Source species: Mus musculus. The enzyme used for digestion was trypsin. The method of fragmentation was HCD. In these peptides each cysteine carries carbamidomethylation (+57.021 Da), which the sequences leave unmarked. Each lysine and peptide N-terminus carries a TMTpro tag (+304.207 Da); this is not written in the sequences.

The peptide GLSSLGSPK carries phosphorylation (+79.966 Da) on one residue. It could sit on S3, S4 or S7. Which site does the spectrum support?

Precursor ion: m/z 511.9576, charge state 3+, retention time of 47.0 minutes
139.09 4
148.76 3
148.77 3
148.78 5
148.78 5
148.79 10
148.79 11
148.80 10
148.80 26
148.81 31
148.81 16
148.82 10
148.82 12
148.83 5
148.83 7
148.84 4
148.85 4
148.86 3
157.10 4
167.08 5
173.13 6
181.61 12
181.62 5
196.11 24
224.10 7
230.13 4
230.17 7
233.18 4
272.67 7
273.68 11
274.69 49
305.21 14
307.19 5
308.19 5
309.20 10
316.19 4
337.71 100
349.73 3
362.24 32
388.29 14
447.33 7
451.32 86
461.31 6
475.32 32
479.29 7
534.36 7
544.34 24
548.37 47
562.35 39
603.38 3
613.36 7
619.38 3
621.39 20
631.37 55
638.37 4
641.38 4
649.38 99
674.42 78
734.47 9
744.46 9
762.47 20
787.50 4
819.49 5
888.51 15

b4+ at 649.38, b5+ at 762.47 and b6+ at 819.49 can be explained by S7 but not by S4. Localization to S7 is in line with b3+ at 562.35, b4+ at 649.38 and b5+ at 762.47; localization to S3 is not. The modification resides on S7; written in full, GLSSLGS(ph)PK.

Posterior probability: 99%
Ions assigned:
274.69 → y2++
305.21 → intact tag
309.20 → y3-H3PO4++
337.71 → y4-H3PO4++
362.24 → b1+
447.33 → a2+
451.32 → y1+
475.32 → b2+
479.29 → precursor-H3PO4+++
534.36 → a3+
544.34 → b3-H2O+
548.37 → y2+
562.35 → b3+
621.39 → a4+
631.37 → b4-H2O+
649.38 → b4+
674.42 → y4-H3PO4+
734.47 → a5+
744.46 → b5-H2O+
762.47 → b5+
787.50 → y5-H3PO4+
819.49 → b6+
888.51 → b7-H3PO4+